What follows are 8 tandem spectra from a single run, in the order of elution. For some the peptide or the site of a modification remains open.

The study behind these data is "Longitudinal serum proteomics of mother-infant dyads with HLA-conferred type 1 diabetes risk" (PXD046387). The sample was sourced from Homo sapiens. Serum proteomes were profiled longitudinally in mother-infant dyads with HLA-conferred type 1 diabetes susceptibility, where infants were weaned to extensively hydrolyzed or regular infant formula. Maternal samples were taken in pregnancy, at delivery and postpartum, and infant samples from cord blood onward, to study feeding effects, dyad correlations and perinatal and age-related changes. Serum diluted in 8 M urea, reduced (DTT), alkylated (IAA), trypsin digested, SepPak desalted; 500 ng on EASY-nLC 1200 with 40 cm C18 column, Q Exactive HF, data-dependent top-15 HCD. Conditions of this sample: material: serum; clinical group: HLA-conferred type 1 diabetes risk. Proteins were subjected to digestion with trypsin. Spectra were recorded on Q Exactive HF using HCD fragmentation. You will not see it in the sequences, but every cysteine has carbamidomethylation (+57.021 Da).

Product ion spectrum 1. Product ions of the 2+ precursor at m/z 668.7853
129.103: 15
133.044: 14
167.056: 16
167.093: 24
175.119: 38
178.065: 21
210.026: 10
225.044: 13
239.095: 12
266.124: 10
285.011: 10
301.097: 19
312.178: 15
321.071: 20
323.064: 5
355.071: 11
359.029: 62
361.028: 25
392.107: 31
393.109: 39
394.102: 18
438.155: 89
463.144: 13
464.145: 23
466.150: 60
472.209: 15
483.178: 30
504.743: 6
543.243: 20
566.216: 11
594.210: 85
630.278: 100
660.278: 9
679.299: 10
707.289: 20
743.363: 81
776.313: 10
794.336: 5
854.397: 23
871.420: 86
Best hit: [Gln->pyro-Glu]-QCGHQISACHR, 0.99
Ions assigned:
129.103: 15 (none)
133.044: 14 (immonium C(cam))
167.056: 16 (none)
167.093: 24 (none)
175.119: 38 (y1)
178.065: 21 (none)
210.026: 10 (none)
225.044: 13 (none)
239.095: 12 (none)
266.124: 10 (int. HQ)
285.011: 10 (none)
301.097: 19 (a3)
312.178: 15 (y2)
321.071: 20 (none)
323.064: 5 (none)
355.071: 11 (none)
359.029: 62 (none)
361.028: 25 (none)
392.107: 31 (none)
393.109: 39 (none)
394.102: 18 (none)
438.155: 89 (a4)
463.144: 13 (none)
464.145: 23 (none)
466.150: 60 (b4)
472.209: 15 (y3)
483.178: 30 (int. CGHQ)
504.743: 6 (y8²⁺)
543.243: 20 (y4)
566.216: 11 (a5)
594.210: 85 (b5)
630.278: 100 (y5)
660.278: 9 (prec-NH3²⁺)
679.299: 10 (a6)
707.289: 20 (b6)
743.363: 81 (y6)
776.313: 10 (b7-H2O)
794.336: 5 (none)
854.397: 23 (y7-NH3)
871.420: 86 (y7)

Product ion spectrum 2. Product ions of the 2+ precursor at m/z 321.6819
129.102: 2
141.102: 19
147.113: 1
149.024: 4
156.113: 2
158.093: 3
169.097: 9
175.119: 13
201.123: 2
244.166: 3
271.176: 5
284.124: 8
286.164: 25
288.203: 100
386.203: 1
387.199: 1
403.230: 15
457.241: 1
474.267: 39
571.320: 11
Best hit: APQAAGK, 0.55 / APAQAGK, 0.05
Two adjacent residues could be the other way round.
Ions assigned (best match):
129.102: 2 (y1-H2O)
141.102: 19 (a2)
147.113: 1 (y1)
149.024: 4 (none)
156.113: 2 (none)
158.093: 3 (none)
169.097: 9 (b2)
175.119: 13 (none)
201.123: 2 (none)
244.166: 3 (none)
271.176: 5 (none)
284.124: 8 (none)
286.164: 25 (y6²⁺)
288.203: 100 (none)
386.203: 1 (none)
387.199: 1 (none)
403.230: 15 (none)
457.241: 1 (y5-NH3)
474.267: 39 (y5)
571.320: 11 (y6)

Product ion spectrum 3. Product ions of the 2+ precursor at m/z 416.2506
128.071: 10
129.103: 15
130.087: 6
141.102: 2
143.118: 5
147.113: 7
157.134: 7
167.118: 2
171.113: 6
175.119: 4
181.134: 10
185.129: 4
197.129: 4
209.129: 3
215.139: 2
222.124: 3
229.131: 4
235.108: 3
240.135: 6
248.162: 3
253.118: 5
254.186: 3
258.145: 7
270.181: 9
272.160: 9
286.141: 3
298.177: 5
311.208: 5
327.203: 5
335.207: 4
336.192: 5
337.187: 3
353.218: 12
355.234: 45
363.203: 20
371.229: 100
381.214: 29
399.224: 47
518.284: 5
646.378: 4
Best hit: none found

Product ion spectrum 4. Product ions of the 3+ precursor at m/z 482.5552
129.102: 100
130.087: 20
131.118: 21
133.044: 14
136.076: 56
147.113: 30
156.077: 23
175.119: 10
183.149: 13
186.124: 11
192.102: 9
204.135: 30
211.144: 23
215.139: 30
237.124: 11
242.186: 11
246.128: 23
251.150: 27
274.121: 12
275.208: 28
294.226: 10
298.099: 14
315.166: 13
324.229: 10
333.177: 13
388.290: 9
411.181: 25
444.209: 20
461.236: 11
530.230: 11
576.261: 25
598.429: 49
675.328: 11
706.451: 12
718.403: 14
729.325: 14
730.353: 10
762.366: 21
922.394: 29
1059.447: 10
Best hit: LCLHCSVDQEGK, 0.99
Ions assigned:
129.102: 100 (y1-H2O)
130.087: 20 (y1-NH3)
131.118: 21 (none)
133.044: 14 (immonium C(cam))
136.076: 56 (none)
147.113: 30 (y1)
156.077: 23 (none)
175.119: 10 (none)
183.149: 13 (none)
186.124: 11 (y2-H2O)
192.102: 9 (none)
204.135: 30 (y2)
211.144: 23 (none)
215.139: 30 (none)
237.124: 11 (none)
242.186: 11 (none)
246.128: 23 (a2)
251.150: 27 (none)
274.121: 12 (b2)
275.208: 28 (none)
294.226: 10 (none)
298.099: 14 (none)
315.166: 13 (y3-H2O)
324.229: 10 (none)
333.177: 13 (y3)
388.290: 9 (none)
411.181: 25 (int. CLH)
444.209: 20 (y4-NH3)
461.236: 11 (y4)
530.230: 11 (y9²⁺)
576.261: 25 (y5)
598.429: 49 (none)
675.328: 11 (y6)
706.451: 12 (none)
718.403: 14 (none)
729.325: 14 (none)
730.353: 10 (none)
762.366: 21 (y7)
922.394: 29 (y8)
1059.447: 10 (y9)

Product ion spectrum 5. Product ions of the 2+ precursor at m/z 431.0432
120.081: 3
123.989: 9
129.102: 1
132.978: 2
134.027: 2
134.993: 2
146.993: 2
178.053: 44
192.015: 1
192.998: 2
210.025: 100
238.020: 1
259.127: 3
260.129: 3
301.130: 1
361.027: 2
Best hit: not identified

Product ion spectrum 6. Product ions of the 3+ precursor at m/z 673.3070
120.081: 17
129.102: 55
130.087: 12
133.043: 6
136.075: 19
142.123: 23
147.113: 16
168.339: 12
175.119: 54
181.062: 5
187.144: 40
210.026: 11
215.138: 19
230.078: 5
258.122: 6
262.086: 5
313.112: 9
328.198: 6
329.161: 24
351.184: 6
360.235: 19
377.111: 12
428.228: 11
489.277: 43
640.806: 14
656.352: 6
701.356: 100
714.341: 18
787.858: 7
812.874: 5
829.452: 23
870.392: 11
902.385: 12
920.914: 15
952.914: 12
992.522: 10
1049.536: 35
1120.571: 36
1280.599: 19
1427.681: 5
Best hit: ITDNM[Oxidation]FCAGYKPDEGKR, 0.99
Ions assigned:
120.081: 17 (immonium F)
129.102: 55 (none)
130.087: 12 (none)
133.043: 6 (immonium C(cam))
136.075: 19 (immonium Y)
142.123: 23 (none)
147.113: 16 (none)
168.339: 12 (none)
175.119: 54 (y1)
181.062: 5 (none)
187.144: 40 (a2)
210.026: 11 (none)
215.138: 19 (b2)
230.078: 5 (int. DN)
258.122: 6 (none)
262.086: 5 (int. NM[Oxidation])
313.112: 9 (none)
328.198: 6 (none)
329.161: 24 (none)
351.184: 6 (y6²⁺)
360.235: 19 (y3)
377.111: 12 (int. DNM[Oxidation])
428.228: 11 (none)
489.277: 43 (y4)
640.806: 14 (y11²⁺)
656.352: 6 (none)
701.356: 100 (y6)
714.341: 18 (y12²⁺)
787.858: 7 (y13²⁺)
812.874: 5 (none)
829.452: 23 (y7)
870.392: 11 (y15-CH4SO²⁺)
902.385: 12 (y15²⁺)
920.914: 15 (y16-CH4SO²⁺)
952.914: 12 (y16²⁺)
992.522: 10 (y8)
1049.536: 35 (y9)
1120.571: 36 (y10)
1280.599: 19 (y11)
1427.681: 5 (y12)

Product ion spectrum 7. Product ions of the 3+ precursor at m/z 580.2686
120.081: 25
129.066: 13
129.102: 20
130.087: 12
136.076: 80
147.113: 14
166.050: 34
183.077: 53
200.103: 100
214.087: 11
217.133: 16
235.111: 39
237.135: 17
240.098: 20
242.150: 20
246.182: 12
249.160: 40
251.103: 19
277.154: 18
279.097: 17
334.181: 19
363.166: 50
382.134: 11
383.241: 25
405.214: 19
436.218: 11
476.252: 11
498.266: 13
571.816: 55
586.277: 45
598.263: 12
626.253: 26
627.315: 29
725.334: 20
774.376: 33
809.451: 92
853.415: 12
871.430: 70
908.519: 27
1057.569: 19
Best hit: unidentified

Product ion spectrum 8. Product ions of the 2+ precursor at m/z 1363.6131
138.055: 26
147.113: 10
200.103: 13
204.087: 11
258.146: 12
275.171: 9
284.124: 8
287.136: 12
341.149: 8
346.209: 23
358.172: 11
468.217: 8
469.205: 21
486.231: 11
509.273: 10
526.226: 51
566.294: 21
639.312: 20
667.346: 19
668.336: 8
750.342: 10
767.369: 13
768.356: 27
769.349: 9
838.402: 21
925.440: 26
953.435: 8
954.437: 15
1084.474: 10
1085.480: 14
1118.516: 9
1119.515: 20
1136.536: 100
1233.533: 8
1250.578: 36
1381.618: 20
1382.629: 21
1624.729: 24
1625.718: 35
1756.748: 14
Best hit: QATGQGLEWMGWMNPNSGNTGYAQK, 0.99
Ions assigned:
138.055: 26 (none)
147.113: 10 (y1)
200.103: 13 (b2)
204.087: 11 (none)
258.146: 12 (y2-NH3)
275.171: 9 (y2)
284.124: 8 (b3-NH3)
287.136: 12 (int. TGQ)
341.149: 8 (b4-NH3)
346.209: 23 (y3)
358.172: 11 (b4)
468.217: 8 (b5-H2O)
469.205: 21 (b5-NH3)
486.231: 11 (b5)
509.273: 10 (y4)
526.226: 51 (b6-NH3)
566.294: 21 (y5)
639.312: 20 (b7-NH3)
667.346: 19 (y6)
668.336: 8 (none)
750.342: 10 (none)
767.369: 13 (b8-H2O)
768.356: 27 (b8-NH3)
769.349: 9 (none)
838.402: 21 (y8)
925.440: 26 (y9)
953.435: 8 (none)
954.437: 15 (b9-NH3)
1084.474: 10 (none)
1085.480: 14 (b10-NH3)
1118.516: 9 (y11-H2O)
1119.515: 20 (y11-NH3)
1136.536: 100 (y11)
1233.533: 8 (none)
1250.578: 36 (y12)
1381.618: 20 (y13)
1382.629: 21 (y13 M+1)
1624.729: 24 (y15)
1625.718: 35 (y15 M+1)
1756.748: 14 (none)